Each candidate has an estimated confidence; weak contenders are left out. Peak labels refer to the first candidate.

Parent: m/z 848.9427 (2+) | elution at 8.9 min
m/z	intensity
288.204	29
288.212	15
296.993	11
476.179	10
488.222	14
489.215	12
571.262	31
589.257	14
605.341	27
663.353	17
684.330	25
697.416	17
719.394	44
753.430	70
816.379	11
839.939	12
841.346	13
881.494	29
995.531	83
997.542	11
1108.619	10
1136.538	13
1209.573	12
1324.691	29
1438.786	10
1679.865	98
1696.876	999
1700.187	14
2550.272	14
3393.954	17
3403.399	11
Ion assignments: {"288.204": "y2", "488.222": "b4", "571.262": "b5-H2O", "589.257": "b5", "605.341": "y11^2+", "684.330": "b6-H2O", "719.394": "y13^2+", "753.430": "y7", "816.379": "b7", "839.939": "p-H2O^2+", "881.494": "y8", "995.531": "y9", "1108.619": "y10", "1209.573": "b11", "1324.691": "y12", "1696.876": "p"}
Likeliest peptide: C(+57.02)VLDTINQGHATVIR
Confidence in the match: 0.99
Runners-up: none in contention
Molecular formula: C71H121N23O23S; Mass error: -1.1 ppm; Cleavages seen: 9 of 14; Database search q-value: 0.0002; Protein: Izumo sperm-egg fusion protein 1 (Izumo1, Q9D9J7); Location: 233-247; Taxon: Mus musculus; Precursor neutral mass: 1695.871 Da; Order not fixed by the main ion series: C1-V2, G9-A11, T12-V13, I14-R15

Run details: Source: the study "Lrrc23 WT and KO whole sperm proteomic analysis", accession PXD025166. Organism of origin: Mus musculus. Sample details: material: sperm; genotype: wild type; extract: urea lysate, trypsin digest. Digestion enzyme: trypsin. The peptides were measured on timsTOF Pro.